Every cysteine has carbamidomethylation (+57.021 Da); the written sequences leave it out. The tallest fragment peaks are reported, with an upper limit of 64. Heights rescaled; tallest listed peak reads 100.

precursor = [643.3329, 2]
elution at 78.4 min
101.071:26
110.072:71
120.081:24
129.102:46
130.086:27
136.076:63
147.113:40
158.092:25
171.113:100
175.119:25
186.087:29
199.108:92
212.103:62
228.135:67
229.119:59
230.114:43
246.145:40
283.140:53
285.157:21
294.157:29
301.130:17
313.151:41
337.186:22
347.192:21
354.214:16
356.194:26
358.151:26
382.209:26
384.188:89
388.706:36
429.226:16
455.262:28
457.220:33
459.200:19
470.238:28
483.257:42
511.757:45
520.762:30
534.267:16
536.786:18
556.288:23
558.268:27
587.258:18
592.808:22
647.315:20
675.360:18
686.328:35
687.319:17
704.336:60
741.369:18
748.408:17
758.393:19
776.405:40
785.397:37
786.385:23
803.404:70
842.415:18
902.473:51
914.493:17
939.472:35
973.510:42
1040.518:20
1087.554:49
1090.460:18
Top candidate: TPNAVVGHYTQV [99%]
Mods: none
Chemical formula: C57H88N16O18
Monoisotopic mass: 1284.6463 Da
Matched intensity: 81%
Bond coverage: 10 of 11
Source protein: Cysteine-rich secretory protein 3 (CRISP3, P54108)
Position in protein: 131-142
Protein's organism: Homo sapiens
Observed mass: 1284.651 Da
Stretches of unproven order: Q11-V12
Assigned peaks:
- 171.113: a_2
- 199.108: b_2
- 384.188: b_4
- 110.072: imm. H
- 803.404: y_7
- 228.135: y_2-H2O
- 136.076: imm. Y
- 212.103: internal PN
- 704.336: y_6
- 229.119: y_2-NH3
- 283.140: internal PNA
- 902.473: y_8
- 1087.554: y_10
- 511.757: b_10-H2O²⁺
- 230.114: internal TQ
- 483.257: b_5
- 973.510: y_9
- 313.151: b_3
- 246.145: y_2
- 776.405: b_8
- 785.397: y_7-H2O
- 388.706: b_8²⁺
- 939.472: b_9
- 686.328: y_6-H2O
- 457.220: internal VGHY
- 520.762: b_10²⁺
- 294.157: internal VGH
- 186.087: internal NA
- 470.238: b_9²⁺
- 455.262: a_5
- 101.071: imm. Q
- 356.194: a_4
- 382.209: internal PNAV
- 358.151: internal GHY
- 158.092: internal NA-CO
- 786.385: y_7-NH3
- 592.808: y_11²⁺
- 347.192: y_3
- 285.157: a_3
- 1040.518: b_10
- 647.315: y_5
- 758.393: b_8-H2O
- 459.200: internal GHYT
- 301.130: internal HY
- 748.408: a_8

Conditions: Organism of origin: Homo sapiens. The method of fragmentation was HCD.